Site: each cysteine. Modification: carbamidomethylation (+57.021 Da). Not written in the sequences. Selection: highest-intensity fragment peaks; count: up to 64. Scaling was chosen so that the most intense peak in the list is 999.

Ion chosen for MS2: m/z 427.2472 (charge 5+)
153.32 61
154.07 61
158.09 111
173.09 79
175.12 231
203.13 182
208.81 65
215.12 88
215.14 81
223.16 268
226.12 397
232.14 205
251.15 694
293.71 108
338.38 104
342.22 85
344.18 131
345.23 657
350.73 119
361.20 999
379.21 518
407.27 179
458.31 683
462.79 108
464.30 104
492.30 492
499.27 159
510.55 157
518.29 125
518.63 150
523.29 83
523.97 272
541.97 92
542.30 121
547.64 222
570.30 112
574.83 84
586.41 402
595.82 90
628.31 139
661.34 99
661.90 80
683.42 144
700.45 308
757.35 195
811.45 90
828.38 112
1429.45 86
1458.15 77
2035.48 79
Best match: HLQLAIRNDEELNKLLGR
Assignment confidence: 0.99
Chemical formula: C92H158N30O28
Precursor mass error: +6.3 ppm
Intensity explained: 69%
Order not shown by the fragments: H1-L2, I6-E10
Interpreted peaks:
175.12	y1 +R
232.14	y2 +G
345.23	y3 +L
458.31	y4 +L
586.41	y5 +K
293.71	y5++
700.45	y6 +N
350.73	y6++
407.27	y7++ +L
523.97	y13+++
547.64	y14+++ +A
251.15	b2 +HL
379.21	b3 +Q
492.30	b4 +L
595.82	b10++
158.09	y1-NH3
215.12	y2-NH3
683.42	y6-NH3
342.22	y6-NH3++
462.79	y8-H2O++
361.20	b3-H2O
223.16	a2
499.27	IRND internal

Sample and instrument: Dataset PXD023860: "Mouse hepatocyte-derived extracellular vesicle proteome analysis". Organism of origin: Mus musculus. Sample conditions: strain: AML12; material: extracellular vesicles from hepatocyte conditioned medium; genotype: wild type; medium: serum-free medium; time: 48 h conditioning; extract: ultracentrifugation EV pellet. The proteins underwent trypsin digestion. These spectra were measured on Q Exactive.